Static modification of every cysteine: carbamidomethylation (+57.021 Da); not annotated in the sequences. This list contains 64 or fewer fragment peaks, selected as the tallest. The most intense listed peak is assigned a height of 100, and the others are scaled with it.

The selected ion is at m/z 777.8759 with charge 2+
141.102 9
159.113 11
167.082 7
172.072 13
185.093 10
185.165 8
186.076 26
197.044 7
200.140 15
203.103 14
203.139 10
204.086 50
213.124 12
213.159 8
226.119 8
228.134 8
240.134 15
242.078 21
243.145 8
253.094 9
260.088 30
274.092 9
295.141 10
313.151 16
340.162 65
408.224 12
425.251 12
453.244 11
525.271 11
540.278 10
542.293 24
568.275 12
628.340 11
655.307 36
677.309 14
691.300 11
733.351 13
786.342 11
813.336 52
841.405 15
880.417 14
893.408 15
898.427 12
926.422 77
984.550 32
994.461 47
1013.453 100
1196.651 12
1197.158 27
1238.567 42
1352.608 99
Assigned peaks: 203.139 y2 +IA, 542.293 y6, 260.088 b3 +GDS, 813.336 b8, 926.422 b9 +I, 1013.453 b10 +S, 1238.567 b13 +PAG, 1352.608 b14 +N, 733.351 b15++ +I, 525.271 y6-NH3, 242.078 b3-H2O, 898.427 a9, 167.082 int. SP-H2O, 172.072 int. GN, 185.093 int. SP, 200.140 int. NI-CO, 203.103 int. TT, 226.119 int. PAG, 228.134 int. NI, 253.094 int. DH, 313.151 int. SPAG, 340.162 int. PAGN, 453.244 int. PAGNI
Top candidate: GDSVTTDHISPAGNIA (confidence 0.90)
Monoisotopic mass: 1553.7322 Da; Precursor mass error: +3.3 ppm; Explained intensity: 59%; Protein: Cytoplasmic aconitate hydratase (Aco1, P28271)

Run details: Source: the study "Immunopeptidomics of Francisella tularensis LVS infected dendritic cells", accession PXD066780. No protease step here; the peptides were measured undigested. Instrument: Q Exactive.